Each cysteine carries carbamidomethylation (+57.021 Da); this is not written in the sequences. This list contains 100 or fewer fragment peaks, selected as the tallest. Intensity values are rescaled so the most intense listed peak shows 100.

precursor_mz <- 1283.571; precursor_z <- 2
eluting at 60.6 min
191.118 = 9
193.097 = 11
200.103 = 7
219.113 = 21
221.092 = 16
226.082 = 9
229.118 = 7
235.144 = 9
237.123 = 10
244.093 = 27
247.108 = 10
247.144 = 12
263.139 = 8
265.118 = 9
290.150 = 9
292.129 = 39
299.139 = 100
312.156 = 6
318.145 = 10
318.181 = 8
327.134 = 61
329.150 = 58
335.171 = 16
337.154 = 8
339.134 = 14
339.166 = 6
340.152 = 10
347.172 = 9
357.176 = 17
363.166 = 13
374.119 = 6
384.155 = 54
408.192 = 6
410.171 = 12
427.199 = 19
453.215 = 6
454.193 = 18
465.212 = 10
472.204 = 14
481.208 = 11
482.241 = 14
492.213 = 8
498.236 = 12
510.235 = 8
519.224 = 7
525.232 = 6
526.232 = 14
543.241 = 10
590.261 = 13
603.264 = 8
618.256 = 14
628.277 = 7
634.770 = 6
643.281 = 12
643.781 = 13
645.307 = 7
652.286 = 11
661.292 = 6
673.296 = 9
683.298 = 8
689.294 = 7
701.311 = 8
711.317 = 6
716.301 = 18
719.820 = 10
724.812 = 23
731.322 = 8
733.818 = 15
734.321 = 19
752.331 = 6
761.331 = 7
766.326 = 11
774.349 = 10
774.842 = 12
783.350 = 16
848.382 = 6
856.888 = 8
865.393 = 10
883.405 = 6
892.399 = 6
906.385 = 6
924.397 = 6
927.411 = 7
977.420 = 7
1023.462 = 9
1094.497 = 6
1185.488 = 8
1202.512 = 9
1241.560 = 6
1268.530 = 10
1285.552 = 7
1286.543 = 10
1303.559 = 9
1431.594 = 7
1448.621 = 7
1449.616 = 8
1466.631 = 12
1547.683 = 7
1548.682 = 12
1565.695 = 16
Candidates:
#1 QDLDAGTKDEETYVFAAGYYYF, probability 0.99
Mods: none
Molecular formula: C119H160N24O40
Peak assignments:
* 329.15 = y2
* 492.21 = y3
* 244.09 = b2
* 357.18 = b3
* 472.20 = b4
* 543.24 = b5
* 701.31 = b7
* 1202.51 = b11
* 1303.56 = b12
* 652.29 = b12^2
* 1466.63 = b13
* 733.82 = b13^2
* 1565.70 = b14
* 856.89 = b15^2
* 892.40 = b16^2
* 226.08 = b2-18
* 339.17 = b3-18
* 340.15 = b3-17
* 454.19 = b4-18
* 525.23 = b5-18
* 683.30 = b7-18
* 927.41 = b9-17
* 1185.49 = b11-17
* 1285.55 = b12-18
* 1286.54 = b12-17
* 643.28 = b12-18^2
* 1448.62 = b13-18
* 724.81 = b13-18^2
* 1547.68 = b14-18
* 1548.68 = b14-17
* 774.35 = b14-18^2
* 774.84 = b14-17^2
* 883.41 = b16-18^2
* 200.10 = int(AAG)
* 290.15 = int(FAA)
* 292.13 = int(AGY)
* 318.18 = int(VFA)
* 347.17 = int(FAAG)
* 363.17 = int(AAGY)
* 374.12 = int(DEE)
* 384.16 = int(GYY)
* 643.78 = b12-18^2 13C
* 734.32 = b13^2 13C
* 1449.62 = b13-18 13C

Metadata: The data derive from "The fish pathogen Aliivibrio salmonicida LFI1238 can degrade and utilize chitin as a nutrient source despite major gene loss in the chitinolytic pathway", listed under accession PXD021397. Organism(s): Aliivibrio salmonicida LFI1238. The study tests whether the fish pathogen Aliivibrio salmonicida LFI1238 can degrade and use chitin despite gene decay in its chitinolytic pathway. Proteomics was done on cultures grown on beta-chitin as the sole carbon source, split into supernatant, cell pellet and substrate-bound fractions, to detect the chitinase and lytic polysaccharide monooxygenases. Sample conditions: strain: LFI1238; medium: minimal medium with 1% beta-chitin as sole carbon source; time: mid-exponential phase. Digest: trypsin. Note that the data were acquired on Q Exactive with HCD fragmentation.